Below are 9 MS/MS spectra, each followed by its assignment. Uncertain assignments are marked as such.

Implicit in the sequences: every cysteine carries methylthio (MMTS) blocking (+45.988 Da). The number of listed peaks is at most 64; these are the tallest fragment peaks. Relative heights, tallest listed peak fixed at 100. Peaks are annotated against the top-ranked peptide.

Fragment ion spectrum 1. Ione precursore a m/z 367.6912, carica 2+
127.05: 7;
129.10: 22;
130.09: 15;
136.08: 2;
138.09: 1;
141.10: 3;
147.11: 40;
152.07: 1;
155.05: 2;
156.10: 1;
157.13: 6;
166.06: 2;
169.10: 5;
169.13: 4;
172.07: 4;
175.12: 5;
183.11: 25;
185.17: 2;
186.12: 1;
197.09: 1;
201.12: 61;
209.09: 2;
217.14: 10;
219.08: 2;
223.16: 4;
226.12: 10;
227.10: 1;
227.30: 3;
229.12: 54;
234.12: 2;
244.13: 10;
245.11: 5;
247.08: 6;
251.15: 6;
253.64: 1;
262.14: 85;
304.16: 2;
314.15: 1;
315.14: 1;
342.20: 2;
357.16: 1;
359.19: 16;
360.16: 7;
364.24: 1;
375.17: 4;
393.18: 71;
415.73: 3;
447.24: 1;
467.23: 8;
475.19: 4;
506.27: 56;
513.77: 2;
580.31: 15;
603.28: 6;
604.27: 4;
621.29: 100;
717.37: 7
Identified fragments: no assignments
Possible peptides: no confident match

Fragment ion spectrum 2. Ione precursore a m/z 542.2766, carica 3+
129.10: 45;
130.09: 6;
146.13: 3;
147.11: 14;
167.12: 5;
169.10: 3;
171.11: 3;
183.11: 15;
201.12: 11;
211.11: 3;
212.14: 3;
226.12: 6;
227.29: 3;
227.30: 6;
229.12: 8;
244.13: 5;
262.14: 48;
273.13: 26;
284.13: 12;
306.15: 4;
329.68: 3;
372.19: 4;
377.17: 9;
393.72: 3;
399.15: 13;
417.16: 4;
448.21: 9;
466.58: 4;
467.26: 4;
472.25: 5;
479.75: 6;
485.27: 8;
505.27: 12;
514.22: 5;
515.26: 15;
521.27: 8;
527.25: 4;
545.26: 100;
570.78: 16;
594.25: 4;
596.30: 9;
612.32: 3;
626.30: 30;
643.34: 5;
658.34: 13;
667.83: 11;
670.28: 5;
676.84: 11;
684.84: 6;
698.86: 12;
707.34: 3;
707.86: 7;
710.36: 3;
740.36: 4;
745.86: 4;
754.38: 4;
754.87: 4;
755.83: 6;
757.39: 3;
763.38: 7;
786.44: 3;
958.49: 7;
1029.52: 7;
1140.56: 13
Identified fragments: no assignments
Possible peptides: no reliable match

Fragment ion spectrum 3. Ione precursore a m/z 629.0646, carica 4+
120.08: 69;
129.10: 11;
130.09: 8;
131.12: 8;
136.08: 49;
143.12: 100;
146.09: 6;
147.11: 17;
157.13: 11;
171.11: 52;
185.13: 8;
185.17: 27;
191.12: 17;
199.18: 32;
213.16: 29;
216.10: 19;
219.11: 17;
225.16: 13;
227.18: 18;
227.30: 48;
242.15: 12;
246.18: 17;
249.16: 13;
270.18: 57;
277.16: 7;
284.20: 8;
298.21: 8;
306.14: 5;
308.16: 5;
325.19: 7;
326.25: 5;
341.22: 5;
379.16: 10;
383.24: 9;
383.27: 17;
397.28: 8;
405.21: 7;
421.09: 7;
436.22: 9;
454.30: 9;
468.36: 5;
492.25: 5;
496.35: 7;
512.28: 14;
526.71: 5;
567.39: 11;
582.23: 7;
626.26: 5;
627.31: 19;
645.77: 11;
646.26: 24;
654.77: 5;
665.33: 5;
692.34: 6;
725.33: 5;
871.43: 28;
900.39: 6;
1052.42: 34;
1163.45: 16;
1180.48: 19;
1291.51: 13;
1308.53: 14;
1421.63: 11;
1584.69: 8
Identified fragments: no assignments
Possible peptides: not identified

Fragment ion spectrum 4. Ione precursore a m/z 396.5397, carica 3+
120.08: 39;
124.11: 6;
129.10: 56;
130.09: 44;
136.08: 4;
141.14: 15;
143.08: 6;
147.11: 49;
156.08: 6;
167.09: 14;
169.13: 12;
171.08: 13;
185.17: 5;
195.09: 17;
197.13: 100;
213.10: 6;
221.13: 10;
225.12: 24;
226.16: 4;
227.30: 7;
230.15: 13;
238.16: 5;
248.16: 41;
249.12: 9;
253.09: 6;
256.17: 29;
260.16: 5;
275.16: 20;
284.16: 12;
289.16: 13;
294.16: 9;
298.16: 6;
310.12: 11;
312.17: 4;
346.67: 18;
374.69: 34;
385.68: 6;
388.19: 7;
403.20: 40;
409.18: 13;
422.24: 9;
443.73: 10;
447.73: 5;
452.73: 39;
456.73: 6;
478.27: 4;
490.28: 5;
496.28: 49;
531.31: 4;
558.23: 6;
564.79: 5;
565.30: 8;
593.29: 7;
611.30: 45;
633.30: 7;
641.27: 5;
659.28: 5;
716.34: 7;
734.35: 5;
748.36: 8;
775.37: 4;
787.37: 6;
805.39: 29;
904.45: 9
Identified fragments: no assignments
Possible peptides: unidentified

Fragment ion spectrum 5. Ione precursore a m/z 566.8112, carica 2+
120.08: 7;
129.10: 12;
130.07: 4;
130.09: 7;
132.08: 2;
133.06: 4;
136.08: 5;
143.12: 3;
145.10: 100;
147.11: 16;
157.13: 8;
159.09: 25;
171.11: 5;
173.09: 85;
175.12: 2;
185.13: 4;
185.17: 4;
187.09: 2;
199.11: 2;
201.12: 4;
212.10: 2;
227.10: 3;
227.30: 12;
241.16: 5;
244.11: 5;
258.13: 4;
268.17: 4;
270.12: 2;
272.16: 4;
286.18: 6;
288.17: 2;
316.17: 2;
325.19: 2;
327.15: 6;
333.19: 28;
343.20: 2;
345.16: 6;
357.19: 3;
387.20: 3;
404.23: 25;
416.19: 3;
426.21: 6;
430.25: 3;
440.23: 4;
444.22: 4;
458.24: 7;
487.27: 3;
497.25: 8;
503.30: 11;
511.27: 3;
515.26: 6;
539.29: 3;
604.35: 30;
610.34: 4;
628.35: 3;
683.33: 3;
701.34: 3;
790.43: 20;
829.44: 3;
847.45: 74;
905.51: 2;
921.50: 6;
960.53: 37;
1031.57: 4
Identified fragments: no assignments
Possible peptides: no confident match

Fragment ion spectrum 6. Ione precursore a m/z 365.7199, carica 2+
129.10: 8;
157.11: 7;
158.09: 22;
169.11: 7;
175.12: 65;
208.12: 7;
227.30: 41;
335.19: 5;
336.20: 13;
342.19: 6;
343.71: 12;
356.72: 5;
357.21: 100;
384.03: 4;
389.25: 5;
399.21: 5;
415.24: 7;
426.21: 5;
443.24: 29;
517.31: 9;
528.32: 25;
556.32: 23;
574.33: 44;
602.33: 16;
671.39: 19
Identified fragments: 175.12 -> y1 +R; 517.31 -> y5; 574.33 -> y6 +G; 443.24 -> b5; 556.32 -> b6 +L; 157.11 -> y1-H2O; 158.09 -> y1-NH3; 426.21 -> b5-NH3; 415.24 -> a5; 528.32 -> a6; 356.72 -> parent-H2O^2+; 357.21 -> parent-NH3^2+
Possible peptides:
* RGASALR - 0.85
Modifications: none
Molecular formula: C29H55N13O9
Calculated mass: 729.4246 Da
Error: +0.9 ppm
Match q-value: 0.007

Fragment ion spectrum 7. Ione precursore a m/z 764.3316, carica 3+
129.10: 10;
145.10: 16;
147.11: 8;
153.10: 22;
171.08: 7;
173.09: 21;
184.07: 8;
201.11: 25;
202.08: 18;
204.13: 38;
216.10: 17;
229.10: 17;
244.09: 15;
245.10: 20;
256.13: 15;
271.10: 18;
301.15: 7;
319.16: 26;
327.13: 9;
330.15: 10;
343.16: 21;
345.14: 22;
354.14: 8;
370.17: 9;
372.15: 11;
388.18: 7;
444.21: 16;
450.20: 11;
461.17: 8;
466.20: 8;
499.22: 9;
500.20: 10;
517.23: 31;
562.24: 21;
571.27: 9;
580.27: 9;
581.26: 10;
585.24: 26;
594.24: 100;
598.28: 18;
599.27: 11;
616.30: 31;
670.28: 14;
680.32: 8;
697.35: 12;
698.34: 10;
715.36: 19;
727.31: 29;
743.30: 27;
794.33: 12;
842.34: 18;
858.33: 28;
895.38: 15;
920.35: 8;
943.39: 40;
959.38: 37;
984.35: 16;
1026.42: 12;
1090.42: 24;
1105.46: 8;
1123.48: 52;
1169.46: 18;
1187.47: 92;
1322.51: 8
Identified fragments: no assignments
Possible peptides: no confident match

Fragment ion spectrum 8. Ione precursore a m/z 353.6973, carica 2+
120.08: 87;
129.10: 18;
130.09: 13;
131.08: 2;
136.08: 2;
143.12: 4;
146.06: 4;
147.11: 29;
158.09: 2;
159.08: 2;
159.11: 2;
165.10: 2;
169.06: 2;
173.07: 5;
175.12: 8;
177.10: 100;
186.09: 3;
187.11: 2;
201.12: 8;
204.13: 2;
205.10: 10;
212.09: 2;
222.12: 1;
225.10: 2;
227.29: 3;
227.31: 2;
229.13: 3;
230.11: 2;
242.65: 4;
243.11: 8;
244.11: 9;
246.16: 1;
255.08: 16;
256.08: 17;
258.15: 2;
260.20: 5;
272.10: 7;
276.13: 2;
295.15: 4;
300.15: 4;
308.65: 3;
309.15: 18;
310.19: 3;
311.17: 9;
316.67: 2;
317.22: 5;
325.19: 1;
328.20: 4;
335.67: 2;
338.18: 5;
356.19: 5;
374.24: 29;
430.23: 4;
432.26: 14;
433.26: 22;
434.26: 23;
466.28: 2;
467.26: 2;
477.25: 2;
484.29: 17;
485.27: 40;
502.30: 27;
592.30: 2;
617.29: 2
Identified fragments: 147.11 -> y1 +K; 260.20 -> y2 +I; 317.22 -> y3 +G; 374.24 -> y4 +G; 502.30 -> y5 +Q; 325.19 -> y6^2+ +F; 205.10 -> b2 +GF; 129.10 -> y1-H2O; 130.09 -> y1-NH3; 485.27 -> y5-NH3; 316.67 -> y6-NH3^2+; 177.10 -> a2; 158.09 -> internal QG-CO; 186.09 -> internal QG; 243.11 -> internal QGG; 276.13 -> internal FQ; 356.19 -> internal QGGI; 120.08 -> imm. F
Possible peptides:
* GFQGGIK - 0.95
Modifications: none
Molecular formula: C32H51N9O9
Calculated mass: 705.3810 Da
Error: -1.3 ppm
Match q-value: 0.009

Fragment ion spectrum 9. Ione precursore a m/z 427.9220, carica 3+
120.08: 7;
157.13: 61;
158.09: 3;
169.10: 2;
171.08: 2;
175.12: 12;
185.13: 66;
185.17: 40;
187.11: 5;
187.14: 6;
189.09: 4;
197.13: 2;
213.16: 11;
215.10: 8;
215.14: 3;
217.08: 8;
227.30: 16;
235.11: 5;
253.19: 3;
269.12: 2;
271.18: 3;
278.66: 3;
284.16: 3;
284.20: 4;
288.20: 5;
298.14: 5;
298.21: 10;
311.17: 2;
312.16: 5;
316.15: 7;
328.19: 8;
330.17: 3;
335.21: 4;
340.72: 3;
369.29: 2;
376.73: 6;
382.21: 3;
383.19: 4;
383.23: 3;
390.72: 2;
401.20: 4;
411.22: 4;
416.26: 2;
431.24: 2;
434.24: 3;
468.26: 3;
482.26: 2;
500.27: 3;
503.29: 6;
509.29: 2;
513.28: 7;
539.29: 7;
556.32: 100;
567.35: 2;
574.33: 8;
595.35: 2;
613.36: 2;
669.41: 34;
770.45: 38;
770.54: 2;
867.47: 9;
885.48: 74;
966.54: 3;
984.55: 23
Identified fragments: 175.12 -> y1 +R; 288.20 -> y2 +L; 416.26 -> y3 +Q; 770.45 -> y7; 213.16 -> b2 +VL; 328.19 -> b3 +D; 158.09 -> y1-NH3; 271.18 -> y2-NH3; 376.73 -> y7-H2O^2+; 185.17 -> a2
Possible peptides:
* VLDAISIGPQLR - 0.60

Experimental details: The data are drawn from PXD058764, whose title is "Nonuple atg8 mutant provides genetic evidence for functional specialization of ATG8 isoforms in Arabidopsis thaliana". The biological material was derived from Arabidopsis thaliana. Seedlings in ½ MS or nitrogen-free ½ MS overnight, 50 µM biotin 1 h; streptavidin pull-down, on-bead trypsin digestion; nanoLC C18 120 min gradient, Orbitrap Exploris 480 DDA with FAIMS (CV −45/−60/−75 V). Recorded for this sample: strain: Col-0; material: seedlings, 7-day-old; extract: streptavidin pull-down of biotinylated proteins, on-bead trypsin digest. Digested with trypsin. Peptides were fragmented with HCD and the spectra were recorded on Orbitrap Exploris 480.